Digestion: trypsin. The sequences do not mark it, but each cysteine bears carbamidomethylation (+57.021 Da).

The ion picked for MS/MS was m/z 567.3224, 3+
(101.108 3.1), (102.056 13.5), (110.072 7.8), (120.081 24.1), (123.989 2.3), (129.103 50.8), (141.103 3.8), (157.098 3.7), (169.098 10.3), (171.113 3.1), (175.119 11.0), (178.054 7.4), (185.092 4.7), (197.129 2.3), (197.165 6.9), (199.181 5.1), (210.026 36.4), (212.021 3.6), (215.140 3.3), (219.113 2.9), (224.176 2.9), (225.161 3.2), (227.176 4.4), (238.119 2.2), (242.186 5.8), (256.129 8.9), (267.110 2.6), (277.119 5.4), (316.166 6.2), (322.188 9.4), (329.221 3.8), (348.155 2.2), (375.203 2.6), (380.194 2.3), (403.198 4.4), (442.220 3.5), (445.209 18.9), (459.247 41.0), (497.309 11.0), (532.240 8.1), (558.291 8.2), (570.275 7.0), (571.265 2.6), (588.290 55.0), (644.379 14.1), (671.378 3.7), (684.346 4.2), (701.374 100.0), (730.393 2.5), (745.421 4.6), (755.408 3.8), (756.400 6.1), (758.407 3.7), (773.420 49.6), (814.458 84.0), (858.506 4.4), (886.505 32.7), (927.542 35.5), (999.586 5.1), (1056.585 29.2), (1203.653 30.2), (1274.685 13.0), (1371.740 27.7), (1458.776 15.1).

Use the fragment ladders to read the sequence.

The uncharged mass of the precursor at m/z 567.3224 (3+) is 1698.945 Da.

y series, C-terminal residue first, counted from water plus a proton (19.018):
y1 175.119: +156.101 = R
y2 322.188: +147.069 = F
y3 459.247: +137.059 = H
y4 588.290: +129.043 = E
y5 701.374: +113.084 = L/I
y6 814.458: +113.084 = L/I
y7 927.542: +113.084 = L/I
y8 1056.585: +129.043 = E
y9 1203.653: +147.068 = F
y10 1274.685: +71.032 = A
y11 1371.740: +97.055 = P
y12 1458.776: +87.036 = S
Subtracting the last y ion from MH+: 241.18 = a gap that could be K + L/I

The b ions, taken from the N-terminus, build up from a proton (1.007):
b2 242.186: +241.179 = a gap that could be K + L/I
b3 329.221: +87.035 = S
b5 497.309: +168.088 = a gap that could be A + P
b6 644.379: +147.070 = F
b7 773.420: +129.041 = E
b8 886.505: +113.085 = L/I
b9 999.586: +113.081 = L/I

Sequence with mass gaps: [241.179 Da]SPAFELLLEHFR. L stands for leucine or isoleucine, which have the same mass.

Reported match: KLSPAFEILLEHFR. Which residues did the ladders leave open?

241.179: KL, 241.179 by calculation
Calculated mass 1698.946 Da; observed 1698.945 Da.

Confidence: very strong, 99%
Peak annotations:
101.108 a1
102.056 imm. E
110.072 imm. H
120.081 imm. F
141.103 internal PA-CO
157.098 internal SP-CO
169.098 internal PA
175.119 y1
185.092 internal SP
199.181 internal IL-CO
219.113 internal AF
224.176 b2-H2O
225.161 b2-NH3
227.176 internal IL
238.119 internal SPA-H2O
242.186 b2
256.129 internal SPA
267.110 internal EH
277.119 internal FE
316.166 internal PAF
322.188 y2
329.221 b3
348.155 internal AFE
380.194 internal LEH
403.198 internal SPAF
442.220 y3-NH3
445.209 internal PAFE
459.247 y3
497.309 b5
558.291 internal PAFEI
570.275 y4-H2O
571.265 y4-NH3
588.290 y4
644.379 b6
671.378 internal PAFEIL
684.346 y5-NH3
701.374 y5
745.421 a7
755.408 b7-H2O
756.400 b7-NH3
773.420 b7
814.458 y6
858.506 a8
886.505 b8
927.542 y7
999.586 b9
1056.585 y8
1203.653 y9
1274.685 y10
1371.740 y11
1458.776 y12